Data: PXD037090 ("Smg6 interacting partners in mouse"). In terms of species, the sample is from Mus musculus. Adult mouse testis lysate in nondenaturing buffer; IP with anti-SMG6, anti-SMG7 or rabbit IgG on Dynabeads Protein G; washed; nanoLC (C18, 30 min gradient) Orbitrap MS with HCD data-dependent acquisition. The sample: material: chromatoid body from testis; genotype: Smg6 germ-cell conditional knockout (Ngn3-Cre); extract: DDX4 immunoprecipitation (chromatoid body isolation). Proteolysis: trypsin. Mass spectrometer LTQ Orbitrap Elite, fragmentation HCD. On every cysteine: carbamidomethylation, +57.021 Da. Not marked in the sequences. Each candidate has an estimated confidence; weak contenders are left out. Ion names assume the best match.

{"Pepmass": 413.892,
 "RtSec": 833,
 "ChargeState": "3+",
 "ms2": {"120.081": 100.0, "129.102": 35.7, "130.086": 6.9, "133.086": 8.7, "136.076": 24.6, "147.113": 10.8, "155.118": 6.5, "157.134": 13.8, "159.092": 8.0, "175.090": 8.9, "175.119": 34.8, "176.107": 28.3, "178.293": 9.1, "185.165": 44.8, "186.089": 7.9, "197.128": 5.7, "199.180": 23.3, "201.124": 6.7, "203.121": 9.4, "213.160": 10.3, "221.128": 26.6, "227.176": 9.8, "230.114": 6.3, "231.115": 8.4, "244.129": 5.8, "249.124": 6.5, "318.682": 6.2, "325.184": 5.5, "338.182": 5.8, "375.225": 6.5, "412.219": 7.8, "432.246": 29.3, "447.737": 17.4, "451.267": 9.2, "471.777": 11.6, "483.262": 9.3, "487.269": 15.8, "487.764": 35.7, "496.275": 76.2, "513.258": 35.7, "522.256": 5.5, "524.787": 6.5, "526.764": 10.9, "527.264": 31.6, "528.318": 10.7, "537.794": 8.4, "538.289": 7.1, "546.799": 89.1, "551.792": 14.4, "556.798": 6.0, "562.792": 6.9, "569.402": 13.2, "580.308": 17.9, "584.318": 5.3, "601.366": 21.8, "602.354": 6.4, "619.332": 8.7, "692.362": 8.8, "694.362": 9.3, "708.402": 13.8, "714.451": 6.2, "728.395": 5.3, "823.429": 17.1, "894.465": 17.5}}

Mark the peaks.
120.081 (immonium F), 175.119 (y1), 201.124 (int. LS), 221.128 (a2), 230.114 (int. TQ), 231.115 (b2-H2O), 249.124 (b2), 318.682 (y5++), 375.225 (y6++), 432.246 (y7++), 487.269 (y8-H2O++), 487.764 (y8-NH3++), 496.275 (y8++), 537.794 (y9-H2O++), 538.289 (y9-NH3++), 546.799 (y9++), 619.332 (y5-NH3)

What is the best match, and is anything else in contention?
FTQNLSAFRR
Reliability: 0.99
Also possible: none

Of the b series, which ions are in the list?
b2.

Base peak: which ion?
m/z 120.081 is assigned as immonium F, that is, the immonium ion of phenylalanine.

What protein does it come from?
Exportin-7 (Xpo7, Q9EPK7), residues 1058 to 1067.